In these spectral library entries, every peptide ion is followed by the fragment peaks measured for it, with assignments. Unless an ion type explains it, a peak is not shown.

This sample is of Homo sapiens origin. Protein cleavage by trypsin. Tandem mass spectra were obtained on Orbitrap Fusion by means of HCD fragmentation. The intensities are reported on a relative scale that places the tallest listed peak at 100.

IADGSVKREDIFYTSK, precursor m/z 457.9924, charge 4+
x=129.103 y=100 "y1-H2O", x=130.087 y=62 "y1-NH3", x=136.076 y=88 "immonium Y",
x=147.113 y=62 "y1", x=157.134 y=29 "a2", x=159.077 y=34 "internal AD-CO",
x=173.056 y=11 "internal DG", x=185.129 y=16 "b2", x=187.072 y=44 "internal AD",
x=216.136 y=20 "y2-H2O", x=234.146 y=94 "y2", x=244.094 y=20 "internal ADG",
x=247.109 y=8 "internal YT-H2O", x=265.118 y=14 "internal YT", x=283.145 y=18 "internal FY-CO",
x=311.143 y=11 "internal FY", x=335.194 y=64 "y3", x=480.245 y=19 "y4-H2O",
x=498.259 y=35 "y4", x=510.608 y=39 "y13+++", x=536.280 y=15 "b10++",
x=548.948 y=28 "y14+++", x=572.628 y=32 "y15+++", x=627.321 y=12 "y5-H2O",
x=643.844 y=22 "y10++", x=645.326 y=27 "y5", x=693.373 y=11 "y11++",
x=693.879 y=14 "y11++ isotope", x=736.898 y=10 "y12++", x=756.392 y=9 "y13-H2O++",
x=758.409 y=17 "y6", x=765.402 y=39 "y13++", x=822.917 y=36 "y14++"
Estimated probability: 0.99

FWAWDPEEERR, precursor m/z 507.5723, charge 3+
x=112.088 y=5 "immonium R-NH3", x=120.081 y=100 "immonium F", x=159.092 y=42 "immonium W",
x=175.119 y=25 "y1", x=199.109 y=4 "internal PE-CO", x=227.103 y=4 "internal PE",
x=230.130 y=9 "internal WA-CO", x=258.124 y=7 "internal WA", x=302.116 y=3 "internal WD",
x=306.161 y=22 "a2", x=331.221 y=7 "y2", x=334.156 y=10 "b2",
x=356.146 y=2 "internal PEE", x=373.153 y=2 "internal AWD", x=399.693 y=3 "y6-NH3++",
x=408.205 y=46 "y6++", x=443.238 y=2 "y3-NH3", x=485.190 y=3 "internal PEEE",
x=558.760 y=3 "y8++", x=594.279 y=10 "y9++", x=641.290 y=3 "internal PEEER",
x=687.317 y=2 "y10++", x=687.815 y=2 "y10++ isotope", x=701.323 y=2 "y5-NH3",
x=798.374 y=5 "y6-NH3", x=815.405 y=5 "y6"
Estimated probability: 0.99

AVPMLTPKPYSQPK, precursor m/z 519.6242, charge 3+
x=129.103 y=75 "y1-H2O", x=130.087 y=4 "y1-NH3", x=136.076 y=11 "immonium Y",
x=143.119 y=100 "a2", x=147.113 y=11 "y1", x=153.103 y=50 "b2-H2O",
x=171.113 y=27 "b2", x=187.145 y=9 "internal LT-CO", x=199.109 y=4 "internal TP",
x=201.106 y=59 "internal PM-CO", x=215.140 y=10 "internal LT", x=217.137 y=11 "internal ML-CO",
x=226.156 y=62 "y2-H2O", x=229.101 y=63 "internal PM", x=233.129 y=9 "internal PY-CO",
x=244.166 y=44 "y2", x=245.132 y=7 "internal ML", x=261.123 y=10 "internal PY",
x=327.202 y=5 "internal TPK", x=330.148 y=5 "internal PYS-H2O", x=342.185 y=19 "internal PML",
x=346.180 y=6 "internal MLT", x=348.155 y=4 "internal PYS", x=354.214 y=3 "y3-H2O",
x=355.199 y=3 "y3-NH3", x=443.234 y=18 "internal PMLT", x=459.258 y=9 "y4",
x=476.217 y=14 "internal PYSQ", x=540.287 y=3 "internal PMLTP", x=622.319 y=14 "y5",
x=701.365 y=19 "y6-H2O", x=702.359 y=6 "y6-NH3", x=719.374 y=79 "y6",
x=847.477 y=5 "y7", x=944.527 y=40 "y8", x=1045.569 y=8 "y9",
x=1158.661 y=4 "y10", x=1289.706 y=4 "y11"
Estimated probability: 0.99

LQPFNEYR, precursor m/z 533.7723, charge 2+
x=84.045 y=9 "immonium E-H2O", x=86.097 y=100 "immonium L/I", x=101.072 y=2 "immonium Q",
x=102.056 y=6 "immonium E", x=112.088 y=2 "immonium R-NH3", x=120.081 y=6 "immonium F",
x=136.076 y=14 "immonium Y", x=158.093 y=2 "y1-NH3", x=175.120 y=7 "y1",
x=214.156 y=2 "a2", x=217.134 y=6 "internal PF-CO", x=225.124 y=10 "b2-NH3",
x=242.151 y=12 "b2", x=244.094 y=2 "internal NE", x=245.129 y=2 "internal PF",
x=338.183 y=6 "y2", x=359.172 y=2 "internal PFN", x=488.216 y=1 "internal PFNE",
x=581.269 y=5 "y4", x=728.341 y=6 "y5", x=808.373 y=2 "y6-NH3",
x=825.391 y=34 "y6"
Estimated probability: 0.99